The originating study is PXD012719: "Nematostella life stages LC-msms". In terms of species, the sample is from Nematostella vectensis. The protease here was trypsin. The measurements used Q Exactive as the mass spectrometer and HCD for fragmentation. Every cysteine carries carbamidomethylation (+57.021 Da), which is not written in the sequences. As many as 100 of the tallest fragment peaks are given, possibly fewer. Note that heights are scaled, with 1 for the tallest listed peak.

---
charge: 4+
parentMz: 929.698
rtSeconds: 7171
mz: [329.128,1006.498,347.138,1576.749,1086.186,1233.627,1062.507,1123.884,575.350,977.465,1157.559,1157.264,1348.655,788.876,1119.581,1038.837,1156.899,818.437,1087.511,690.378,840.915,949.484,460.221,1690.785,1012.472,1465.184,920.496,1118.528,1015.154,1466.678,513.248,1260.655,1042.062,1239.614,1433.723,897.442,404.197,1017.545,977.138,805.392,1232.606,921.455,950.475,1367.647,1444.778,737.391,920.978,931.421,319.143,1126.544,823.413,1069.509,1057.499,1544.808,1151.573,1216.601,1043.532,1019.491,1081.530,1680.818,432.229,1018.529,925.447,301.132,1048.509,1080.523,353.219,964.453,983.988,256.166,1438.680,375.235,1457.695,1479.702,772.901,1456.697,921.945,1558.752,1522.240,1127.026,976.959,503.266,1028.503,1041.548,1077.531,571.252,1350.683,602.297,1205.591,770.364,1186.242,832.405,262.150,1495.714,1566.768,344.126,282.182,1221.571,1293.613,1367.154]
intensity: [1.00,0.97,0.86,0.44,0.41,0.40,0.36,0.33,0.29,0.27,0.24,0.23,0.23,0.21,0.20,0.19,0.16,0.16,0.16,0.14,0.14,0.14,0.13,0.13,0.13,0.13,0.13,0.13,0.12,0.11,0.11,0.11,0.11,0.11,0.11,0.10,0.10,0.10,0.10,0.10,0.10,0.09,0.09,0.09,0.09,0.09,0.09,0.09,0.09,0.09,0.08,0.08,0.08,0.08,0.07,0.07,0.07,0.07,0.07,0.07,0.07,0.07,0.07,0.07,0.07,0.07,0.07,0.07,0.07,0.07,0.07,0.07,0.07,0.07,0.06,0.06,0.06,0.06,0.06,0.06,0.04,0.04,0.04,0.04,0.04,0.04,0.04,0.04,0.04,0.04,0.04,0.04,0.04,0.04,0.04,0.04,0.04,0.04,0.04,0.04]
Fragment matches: {"262.150": "y2+", "375.235": "y3+", "575.350": "y5+", "690.378": "y6+", "818.437": "y7+", "949.484": "y8+", "1006.498": "y9+", "1119.581": "y10+", "1233.627": "y11+", "1348.655": "y12+", "1479.702": "y13+", "1576.749": "y14+", "788.876": "y14++", "1690.785": "y15+", "1293.613": "y22++", "1367.154": "y23++", "1465.184": "y25++", "977.138": "y25+++", "1522.240": "y26++", "1015.154": "y26+++", "1038.837": "y27+++", "1062.507": "y28+++", "1086.186": "y29+++", "1123.884": "y30+++", "1156.899": "y31+++", "347.138": "b3+", "460.221": "b4+", "602.297": "b6+", "1216.601": "y11-NH3+", "1558.752": "y14-H2O+", "1456.697": "y25-NH3++", "329.128": "b3-H2O+", "513.248": "b5-H2O+", "319.143": "a3+", "432.229": "a4+", "925.447": "precursor-NH3++++", "256.166": "internal-LAA", "344.126": "internal-PMD", "571.252": "internal-PMDNI", "977.465": "y25+++ isotope", "1367.647": "y23++ isotope"}
Proposed sequence: CSVLAAANPVFGRYDEFKNPMDNIGMQDSLLSR
Estimated confidence: 0.99
Modifications: only the fixed ones
Monoisotopic mass: 3714.7593 Da
Intensity explained: 64%
Bonds covered: 22 of 32
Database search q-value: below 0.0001
Precursor neutral mass: 3714.763 Da